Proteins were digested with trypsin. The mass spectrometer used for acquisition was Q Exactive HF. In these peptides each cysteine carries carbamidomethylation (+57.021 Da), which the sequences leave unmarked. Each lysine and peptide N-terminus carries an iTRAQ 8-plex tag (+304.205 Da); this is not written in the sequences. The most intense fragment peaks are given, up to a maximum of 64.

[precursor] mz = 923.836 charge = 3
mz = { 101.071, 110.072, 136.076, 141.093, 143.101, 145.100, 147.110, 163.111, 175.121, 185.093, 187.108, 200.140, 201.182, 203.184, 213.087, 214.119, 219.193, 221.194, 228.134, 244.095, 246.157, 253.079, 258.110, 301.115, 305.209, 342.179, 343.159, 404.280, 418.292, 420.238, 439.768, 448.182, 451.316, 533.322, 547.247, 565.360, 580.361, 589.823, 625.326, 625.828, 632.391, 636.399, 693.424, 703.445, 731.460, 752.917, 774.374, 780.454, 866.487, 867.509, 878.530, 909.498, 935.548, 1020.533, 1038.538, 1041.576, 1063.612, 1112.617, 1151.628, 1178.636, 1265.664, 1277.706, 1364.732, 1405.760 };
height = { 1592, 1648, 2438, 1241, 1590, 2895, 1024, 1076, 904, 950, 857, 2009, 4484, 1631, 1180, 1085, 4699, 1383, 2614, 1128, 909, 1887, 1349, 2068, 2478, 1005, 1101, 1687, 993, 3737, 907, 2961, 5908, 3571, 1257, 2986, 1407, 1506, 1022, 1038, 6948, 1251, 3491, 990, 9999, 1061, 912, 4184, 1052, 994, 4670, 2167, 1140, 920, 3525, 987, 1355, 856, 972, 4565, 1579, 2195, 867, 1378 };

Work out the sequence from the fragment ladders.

The precursor sits at m/z 923.836 with charge 3+, so the neutral mass is 2768.486 Da.

Reading from the C-terminal end, the y series starts at water plus a proton (19.018):
y1 451.316: +432.298 = K(+304.21)
y2 565.360: +114.044 = N
y3 636.399: +71.039 = A
y4 693.424: +57.025 = G
y5 780.454: +87.030 = S
y6 909.498: +129.044 = E
y7 1038.538: +129.040 = E
y8 1151.628: +113.090 = L/I
y9 1265.664: +114.036 = N
y10 1364.732: +99.068 = V
From: last y ion; to: whole peptide (MH+); difference: 1404.76 = an unread stretch

b-ion ladder, read starting at the N-terminus, from a single proton (1.007):
b1 420.238: +419.231 = D with the terminal +304.21
b2 533.322: +113.084 = L/I
b3 632.391: +99.069 = V
b4 731.460: +99.069 = V
b5 878.530: +147.070 = F
b6 935.548: +57.018 = G
b7 1063.612: +128.064 = Q
b8 1178.636: +115.024 = D
b9 1277.706: +99.070 = V
b10 1405.760: +128.054 = Q

We match the spectrum to DIVVFGQDVQVNIEESGANK, calculated mass 2768.481 Da. Caveat: nothing in these steps tells L from I.

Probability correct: 0.99
Fragment annotation: 101.071 [immonium Q], 200.140 [internal VQ-CO], 214.119 [internal VN], 228.134 [internal VQ], 244.095 [internal QD], 301.115 [internal GQD], 342.179 [internal QVN], 343.159 [internal QDV], 420.238 [b1], 448.182 [internal FGQD], 451.316 [y1], 533.322 [b2], 565.360 [y2], 632.391 [b3], 636.399 [y3], 693.424 [y4], 731.460 [b4], 780.454 [y5], 878.530 [b5], 909.498 [y6], 935.548 [b6], 1020.533 [y7-H2O], 1038.538 [y7], 1063.612 [b7], 1151.628 [y8], 1178.636 [b8], 1265.664 [y9], 1277.706 [b9], 1364.732 [y10], 1405.760 [b10]